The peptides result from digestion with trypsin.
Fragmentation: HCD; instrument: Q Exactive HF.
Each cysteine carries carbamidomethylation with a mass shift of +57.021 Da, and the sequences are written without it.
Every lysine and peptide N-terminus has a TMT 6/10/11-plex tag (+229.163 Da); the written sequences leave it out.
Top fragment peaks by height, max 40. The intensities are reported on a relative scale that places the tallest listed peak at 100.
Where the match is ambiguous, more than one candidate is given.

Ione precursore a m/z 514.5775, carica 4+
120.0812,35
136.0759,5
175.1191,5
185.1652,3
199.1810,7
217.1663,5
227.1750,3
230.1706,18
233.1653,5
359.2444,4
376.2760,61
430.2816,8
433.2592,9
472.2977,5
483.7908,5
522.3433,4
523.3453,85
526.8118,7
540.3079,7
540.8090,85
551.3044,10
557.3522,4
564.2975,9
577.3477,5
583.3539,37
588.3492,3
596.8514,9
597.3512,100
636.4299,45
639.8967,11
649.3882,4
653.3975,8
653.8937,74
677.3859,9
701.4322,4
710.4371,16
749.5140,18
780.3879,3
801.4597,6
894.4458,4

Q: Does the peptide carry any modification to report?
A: No reportable modification.

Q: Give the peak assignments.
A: y1 +K = 376.2760, y2 +F = 523.3453, y3 +L = 636.4299, y4 +I = 749.5140, y9^2 = 653.3975, b3^2 +YKD = 433.2592, b4^2 +T = 483.7908, b5^2 +N = 540.8090, b6^2 +L = 597.3512, b7^2 +L = 653.8937, b8^2 +I = 710.4371, b6-18^2 = 588.3492, b8-18^2 = 701.4322, int(LL-28) = 199.1810, int(LL) = 227.1750, F immonium = 120.0812, Y immonium = 136.0759, cleaved tag = 230.1706

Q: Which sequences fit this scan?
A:
1) YKDTNLLILFK	99%